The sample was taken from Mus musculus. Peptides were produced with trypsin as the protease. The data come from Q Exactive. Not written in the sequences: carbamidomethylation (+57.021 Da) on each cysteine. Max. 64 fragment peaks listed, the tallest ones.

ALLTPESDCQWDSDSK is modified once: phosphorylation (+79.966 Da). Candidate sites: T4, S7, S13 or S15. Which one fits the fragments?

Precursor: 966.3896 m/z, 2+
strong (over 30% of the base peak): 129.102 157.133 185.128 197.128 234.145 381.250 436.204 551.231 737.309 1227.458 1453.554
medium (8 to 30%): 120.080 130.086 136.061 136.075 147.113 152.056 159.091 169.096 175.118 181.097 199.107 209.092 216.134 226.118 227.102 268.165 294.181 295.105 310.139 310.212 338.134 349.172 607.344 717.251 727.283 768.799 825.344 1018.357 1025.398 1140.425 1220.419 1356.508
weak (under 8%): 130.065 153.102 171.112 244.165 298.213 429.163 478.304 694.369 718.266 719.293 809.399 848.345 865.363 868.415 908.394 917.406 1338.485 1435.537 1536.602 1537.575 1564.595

The modification is on T4: ALLT[+79.9663]PESDCQWDSDSK. What is seen for y10+ at 1227.458, y11+ at 1356.508 and y12+ at 1453.554 fits T4 and does not fit S7. The fragment evidence, y4+ at 436.204, y10+ at 1227.458 and y12+ at 1453.554, agrees with T4 but not with S13. What is seen for y2+ at 234.145, y10+ at 1227.458 and y12+ at 1453.554 fits T4 and does not fit S15.

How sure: 99%
Assignments:
  157.133 a2+
  185.128 b2+
  234.145 y2+
  1227.458 y10+
  1453.554 y12+
  381.250 b4-H3PO4+
  436.204 y4+
  737.309 y6+
  551.231 y5+
  129.102 y1-H2O+
  209.092 int. PE-H2O
  1025.398 y8+
  227.102 int. PE
  147.113 y1+
  1356.508 y11+
  199.107 int. PE-CO
  1140.425 y9+
  768.799 y13-H3PO4++
  825.344 y14-H3PO4++
  216.134 y2-H2O+
  349.172 y3+
  727.283 y12++
  159.091 Imm-W
  130.086 y1-NH3+
  607.344 b6-H3PO4+
  717.251 int. PESDCQ
  295.105 int. LT[+79.9663]
  1536.602 y13-H3PO4+
  1338.485 y11-H2O+
  1435.537 y12-H2O+
  848.345 y7-NH3+
  429.163 int. PESD
  865.363 y7+
  478.304 b5-H3PO4+
  719.293 y6-H2O+
  809.399 b8-H3PO4+
  298.213 b3+
  917.406 precursor-H3PO4++